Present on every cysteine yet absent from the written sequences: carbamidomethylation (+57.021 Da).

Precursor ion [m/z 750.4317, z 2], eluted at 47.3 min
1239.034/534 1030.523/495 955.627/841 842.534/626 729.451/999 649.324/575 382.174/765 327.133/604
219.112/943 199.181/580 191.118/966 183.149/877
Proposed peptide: AFYYIILNEILK (confidence 90%)
Calculated mass: 1498.8436 Da
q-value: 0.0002
Measured neutral mass: 1498.849 Da
Explained peaks: 191.118 (a2) | 219.112 (b2) | 327.133 (internal YY) | 382.174 (b3) | 729.451 (y6) | 842.534 (y7) | 955.627 (y8)

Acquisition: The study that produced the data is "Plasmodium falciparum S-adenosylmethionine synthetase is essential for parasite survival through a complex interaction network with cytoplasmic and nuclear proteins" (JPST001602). The sample: organism: Plasmodium falciparum; strain: NF54; extract: streptavidin pull-down of biotinylated proteins; method: nanoLC-MS/MS Orbitrap Exploris 480 DDA positive mode. Proteins were proteolysed with trypsin. Spectra were acquired by HCD fragmentation.